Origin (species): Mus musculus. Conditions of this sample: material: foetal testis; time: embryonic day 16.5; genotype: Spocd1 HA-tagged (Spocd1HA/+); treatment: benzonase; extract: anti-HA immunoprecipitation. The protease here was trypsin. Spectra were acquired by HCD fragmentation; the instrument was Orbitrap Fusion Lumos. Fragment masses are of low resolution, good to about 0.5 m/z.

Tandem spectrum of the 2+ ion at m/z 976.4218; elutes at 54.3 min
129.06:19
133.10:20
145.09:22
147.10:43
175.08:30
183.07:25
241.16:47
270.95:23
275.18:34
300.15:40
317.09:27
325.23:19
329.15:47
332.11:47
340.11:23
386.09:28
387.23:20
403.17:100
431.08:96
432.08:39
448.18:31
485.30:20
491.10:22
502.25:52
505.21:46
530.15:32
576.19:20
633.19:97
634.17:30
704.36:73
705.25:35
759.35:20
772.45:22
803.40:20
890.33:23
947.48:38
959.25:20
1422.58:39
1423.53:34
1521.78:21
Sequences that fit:
- GGC[Carbamidomethyl]GVVGGGGSC[Carbamidomethyl]GSVAGAGGTDR - 0.99
Mods: carbamidomethylation on C3 and carbamidomethylation on C12 | Theoretical neutral mass: 1950.8272 Da | Matched intensity: 65% | Bonds covered: 13 of 22 | Residues the ladder does not order: G1-C3, G7-C12, G20-D22
Peak identities: {"y1": 175.08, "b3": 275.18, "b4": 332.11, "a5": 403.17, "b5": 431.08, "b5 13C": 432.08, "y4": 448.18, "a6": 502.25, "y5": 505.21, "b6": 530.15, "y6": 576.19, "y7": 633.19, "y7 13C": 634.17, "y8": 704.36, "y8 13C": 705.25, "y9": 803.40, "y10": 890.33, "y11": 947.48, "y17": 1422.58, "y17 13C": 1423.53, "y18": 1521.78}